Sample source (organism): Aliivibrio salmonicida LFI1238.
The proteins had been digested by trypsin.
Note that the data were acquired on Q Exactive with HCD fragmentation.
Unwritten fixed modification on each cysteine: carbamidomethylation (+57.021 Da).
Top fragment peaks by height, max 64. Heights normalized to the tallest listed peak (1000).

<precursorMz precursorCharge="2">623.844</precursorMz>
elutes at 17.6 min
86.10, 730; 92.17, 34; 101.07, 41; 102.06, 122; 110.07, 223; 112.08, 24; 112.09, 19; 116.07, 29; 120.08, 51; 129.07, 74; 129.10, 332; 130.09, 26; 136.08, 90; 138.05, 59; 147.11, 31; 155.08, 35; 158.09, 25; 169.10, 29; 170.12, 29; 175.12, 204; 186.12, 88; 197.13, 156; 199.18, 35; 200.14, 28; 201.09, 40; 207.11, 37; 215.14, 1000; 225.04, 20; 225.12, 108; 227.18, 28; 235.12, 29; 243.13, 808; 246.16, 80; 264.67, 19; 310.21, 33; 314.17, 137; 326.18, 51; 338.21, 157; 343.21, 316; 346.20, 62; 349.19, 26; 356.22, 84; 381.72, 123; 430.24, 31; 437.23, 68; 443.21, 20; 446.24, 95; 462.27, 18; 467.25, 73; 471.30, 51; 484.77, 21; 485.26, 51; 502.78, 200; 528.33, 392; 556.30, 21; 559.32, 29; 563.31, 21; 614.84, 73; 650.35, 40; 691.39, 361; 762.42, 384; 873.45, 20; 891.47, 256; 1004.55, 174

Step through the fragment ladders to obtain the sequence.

The precursor has m/z 623.844 and charge 2+, which gives a neutral mass of 1245.673 Da.

y series | from C-terminus | start H2O + H+ (19.018):
y1 175.12: +156.10 = R
y2 246.16: +71.04 = A
y3 343.21: +97.05 = P
y4 471.30: +128.09 = K
y5 528.33: +57.03 = G
y6 691.39: +163.06 = Y
y7 762.42: +71.03 = A
y8 891.47: +129.05 = E
y9 1004.55: +113.08 = L/I
What is left from the last y ion to MH+: 242.13 = perhaps E + L/I, or K + N (order unknown)

Stepping through the b ions from the N-terminus, beginning from a proton (1.007):
b2 243.13: +242.12 = perhaps E + L/I, or K + N (order unknown)
b3 356.22: +113.09 = L/I
b4 485.26: +129.04 = E
b5 556.30: +71.04 = A

Putting the steps together: <242.12>LEAYGKPAR. This is not a full sequence. Mass does not tell L from I, so L stands for either.

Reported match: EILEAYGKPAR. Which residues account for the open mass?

242.12 Da is EI, whose residues add up to 242.127.
Its calculated mass is 1245.672 Da, and the precursor gives 1245.673.

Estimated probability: 99%
Peak annotations: 86.10: imm. L/I | 102.06: a1 | 112.09: imm. R-NH3 | 136.08: imm. Y | 158.09: y1-NH3 | 169.10: internal PA | 175.12: y1 | 186.12: internal GK | 199.18: internal IL-CO | 201.09: internal EA | 215.14: a2 | 225.12: b2-H2O | 227.18: internal IL | 243.13: b2 | 246.16: y2 | 264.67: y5++ | 314.17: internal LEA | 326.18: y3-NH3 | 338.21: b3-H2O | 343.21: y3 | 346.20: y6++ | 349.19: internal YGK | 356.22: b3 | 381.72: y7++ | 437.23: y8-H2O++ | 446.24: y8++ | 467.25: b4-H2O | 471.30: y4 | 485.26: b4 | 502.78: y9++ | 528.33: y5 | 556.30: b5 | 559.32: y10++ | 614.84: prec-H2O++ | 691.39: y6 | 762.42: y7 | 873.45: y8-H2O | 891.47: y8 | 1004.55: y9